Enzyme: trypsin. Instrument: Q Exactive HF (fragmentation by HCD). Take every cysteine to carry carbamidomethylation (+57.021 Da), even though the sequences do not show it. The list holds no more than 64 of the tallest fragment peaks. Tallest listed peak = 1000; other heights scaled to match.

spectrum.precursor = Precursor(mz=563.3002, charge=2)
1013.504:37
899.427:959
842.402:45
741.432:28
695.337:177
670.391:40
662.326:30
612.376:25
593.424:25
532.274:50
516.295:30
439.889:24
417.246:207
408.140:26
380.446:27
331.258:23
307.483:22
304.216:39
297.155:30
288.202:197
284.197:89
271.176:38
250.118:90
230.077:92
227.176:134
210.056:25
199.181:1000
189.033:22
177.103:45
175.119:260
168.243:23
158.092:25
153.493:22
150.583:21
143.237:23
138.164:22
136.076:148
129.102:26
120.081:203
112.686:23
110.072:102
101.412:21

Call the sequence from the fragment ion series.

The precursor ion (m/z 563.3002, charge 2+) has a neutral mass of 1124.586 Da.

y ions: C-terminus first, starting mass water plus a proton (19.018):
y1 175.119: +156.101 = R
y2 288.202: +113.083 = L/I
y3 417.246: +129.044 = E
y4 532.274: +115.028 = D
y5 695.337: +163.063 = Y
y6 842.402: +147.065 = F
y7 899.427: +57.025 = G
Delta (MH+ - last y): 226.17 = a gap consistent with L/I + L/I

b series, N-terminal end first, starting from the mass of a proton (1.007):
b2 227.176: +226.169 = a gap consistent with L/I + L/I
b3 284.197: +57.021 = G

Partial sequence: {226.169}GFYDELR. Mass does not tell L from I, so L stands for either.

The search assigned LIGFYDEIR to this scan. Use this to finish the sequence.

226.169 = LI (calculated 226.168)
The whole peptide comes to 1124.587 Da, against 1124.586 measured.

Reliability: confident, 99%
Fragment matches: imm(F) 120.081, imm(Y) 136.076, y1-NH3 158.092, y1 175.119, a2 199.181, b2 227.176, y2-NH3 271.176, b3 284.197, y2 288.202, internal YDE 408.140, y3 417.246, y4 532.274, y5 695.337, y6 842.402, y7 899.427